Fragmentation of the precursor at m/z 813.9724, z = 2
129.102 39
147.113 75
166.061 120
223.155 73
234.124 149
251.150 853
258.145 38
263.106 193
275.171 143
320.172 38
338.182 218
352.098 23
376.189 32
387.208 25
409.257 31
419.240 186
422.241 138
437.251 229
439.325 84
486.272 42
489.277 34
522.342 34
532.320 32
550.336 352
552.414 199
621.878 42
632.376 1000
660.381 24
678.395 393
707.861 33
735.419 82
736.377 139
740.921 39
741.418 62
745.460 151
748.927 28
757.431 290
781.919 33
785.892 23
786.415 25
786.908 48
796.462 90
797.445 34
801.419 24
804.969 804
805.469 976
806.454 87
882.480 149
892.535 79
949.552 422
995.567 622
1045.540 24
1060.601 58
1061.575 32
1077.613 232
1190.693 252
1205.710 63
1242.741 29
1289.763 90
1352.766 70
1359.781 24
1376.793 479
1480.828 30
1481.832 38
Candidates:
1. IHSVLQGFIPLFQK (prob. 99%)
Monoisotopic mass: 1625.9293 Da; Intensity explained: 85%; Bond coverage: 12 of 13; Neutral mass: 1625.930 Da; Order taken from the database: P10-L11
Peak annotations: y1-H2O (129.102), y1 (147.113), a2 (223.155), b2 (251.150), y2-NH3 (258.145), y2 (275.171), b3-H2O (320.172), b3 (338.182), a4 (409.257), b4-H2O (419.240), y3 (422.241), b4 (437.251), internal PLFQ (486.272), b9-H2O 2+ (489.277), a5 (522.342), b5-H2O (532.320), b5 (550.336), y5 (632.376), b6-H2O (660.381), b6 (678.395), b7 (735.419), b13 2+ (740.921), b13 2+ iso1 (741.418), y6 (745.460), y13 2+ (757.431), p-H2O 2+ (804.969), p-H2O 2+ iso1 (805.469), b8 (882.480), y7 (892.535), y8 (949.552), b9 (995.567), y9 (1077.613), y10 (1190.693), b11 (1205.710), y11 (1289.763), b12 (1352.766), y12 (1376.793), b13 (1480.828), b13 iso1 (1481.832)

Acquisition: Sample details: run type: standard. Note that fragmentation was by HCD. These are synthetic peptides, not a digest.